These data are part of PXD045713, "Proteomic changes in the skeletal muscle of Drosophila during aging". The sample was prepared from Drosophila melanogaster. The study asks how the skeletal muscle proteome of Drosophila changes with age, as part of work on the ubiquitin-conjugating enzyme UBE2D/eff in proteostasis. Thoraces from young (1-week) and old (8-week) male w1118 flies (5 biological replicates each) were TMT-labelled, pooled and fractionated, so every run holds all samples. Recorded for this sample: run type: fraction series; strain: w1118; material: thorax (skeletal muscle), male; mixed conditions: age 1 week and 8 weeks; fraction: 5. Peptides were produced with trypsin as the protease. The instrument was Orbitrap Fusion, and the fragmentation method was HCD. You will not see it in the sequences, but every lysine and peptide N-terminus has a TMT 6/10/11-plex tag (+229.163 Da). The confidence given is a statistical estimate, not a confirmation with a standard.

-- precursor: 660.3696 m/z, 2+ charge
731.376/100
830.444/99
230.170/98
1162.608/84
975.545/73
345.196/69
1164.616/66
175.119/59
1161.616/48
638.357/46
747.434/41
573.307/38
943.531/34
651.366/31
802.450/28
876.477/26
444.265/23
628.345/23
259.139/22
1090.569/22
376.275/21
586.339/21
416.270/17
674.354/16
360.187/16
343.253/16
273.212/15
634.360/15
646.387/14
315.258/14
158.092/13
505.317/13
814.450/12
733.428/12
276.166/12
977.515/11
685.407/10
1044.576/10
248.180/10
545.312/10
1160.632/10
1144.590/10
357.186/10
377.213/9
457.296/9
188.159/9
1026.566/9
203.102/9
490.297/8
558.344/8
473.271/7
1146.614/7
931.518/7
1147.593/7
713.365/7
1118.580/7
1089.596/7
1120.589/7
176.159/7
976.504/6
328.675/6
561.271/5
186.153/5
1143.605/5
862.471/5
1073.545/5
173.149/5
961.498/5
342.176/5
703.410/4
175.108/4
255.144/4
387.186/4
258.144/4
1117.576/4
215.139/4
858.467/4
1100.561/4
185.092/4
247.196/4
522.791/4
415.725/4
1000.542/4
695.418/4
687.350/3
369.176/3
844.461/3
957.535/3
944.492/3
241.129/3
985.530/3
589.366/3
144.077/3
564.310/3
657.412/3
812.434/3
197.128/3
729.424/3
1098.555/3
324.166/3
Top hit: DVETGVLTTR
Confidence: 0.99
Monoisotopic mass: 1318.7295 Da
Mass error: -3.7 ppm
Bond coverage: 9 of 9
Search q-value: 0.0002
Protein match: FI20903p1 (CG40498-RF, A8Y4V5)
Protein's organism: Drosophila melanogaster
Neutral mass: 1318.725 Da
Order not fixed by the main ion series: none
Ions assigned: 158.092 -> y1-17, 175.108 -> int TT-28, 175.119 -> y1, 185.092 -> int TT-18, 197.128 -> int LT-18, 203.102 -> int TT, 215.139 -> int LT, 230.170 -> intact tag, 258.144 -> int TGV, 259.139 -> y2-17, 276.166 -> y2, 345.196 -> b1, 360.187 -> y3-17, 377.213 -> y3, 387.186 -> int VETG, 416.270 -> a2, 444.265 -> b2, 473.271 -> y4-17, 490.297 -> y4, 545.312 -> a3, 573.307 -> b3, 589.366 -> y5, 646.387 -> y6, 651.366 -> prec-18^2, 674.354 -> b4, 713.365 -> b5-18, 729.424 -> y7-18, 731.376 -> b5, 747.434 -> y7, 802.450 -> a6, 812.434 -> b6-18, 830.444 -> b6, 858.467 -> y8-18, 876.477 -> y8, 943.531 -> b7, 957.535 -> y9-18, 975.545 -> y9, 1026.566 -> b8-18, 1044.576 -> b8
Probable co-eluting peptide: LNEVEEK (2+), giving 376.275 -> y1, 457.296 -> b2, 505.317 -> y2, 586.339 -> b3, 634.360 -> y3, 685.407 -> b4, 733.428 -> y4, 814.450 -> b5, 862.471 -> y5